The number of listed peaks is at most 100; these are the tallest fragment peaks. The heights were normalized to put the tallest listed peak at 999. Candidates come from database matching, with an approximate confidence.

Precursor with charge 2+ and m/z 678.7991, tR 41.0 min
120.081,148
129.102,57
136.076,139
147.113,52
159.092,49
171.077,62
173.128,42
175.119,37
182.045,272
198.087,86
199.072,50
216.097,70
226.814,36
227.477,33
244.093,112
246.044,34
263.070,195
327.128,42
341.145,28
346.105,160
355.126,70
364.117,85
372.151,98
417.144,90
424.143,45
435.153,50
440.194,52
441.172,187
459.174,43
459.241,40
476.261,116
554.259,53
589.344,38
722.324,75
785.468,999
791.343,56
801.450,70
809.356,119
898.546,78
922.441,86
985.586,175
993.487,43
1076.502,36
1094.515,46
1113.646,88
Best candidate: DM[Oxidation]TALSGGHTFGF
Confidence: 90%
Modifications: oxidation on M2
Elemental formula: C59H85N15O20S
Calculated monoisotopic mass: 1355.5816 Da
Mass error: +1.5 ppm
Bonds covered: 5 of 12
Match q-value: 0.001
Protein's organism: Olea europaea
Neutral mass: 1355.584 Da
Order taken from the database: D1-M2, G7-F13
Peak identities:
| m/z | ion |
|---|---|
| 722.32 | y7 |
| 809.36 | y8 |
| 922.44 | y9 |
| 1094.52 | y11 |
| 263.07 | b2 |
| 364.12 | b3 |
| 435.15 | b4 |
| 791.34 | y8-H2O |
| 199.07 | b2-CH4SO |
| 346.11 | b3-H2O |
| 417.14 | b4-H2O |
| 120.08 | F immonium |

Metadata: Organism of origin: Olea europaea subsp. europaea. Experimental condition: strain: cultivar Galega vulgar, embryogenic line; material: conditioned culture medium (secretome). Protein cleavage by trypsin. Mass spectrometer used: Orbitrap Exploris 240.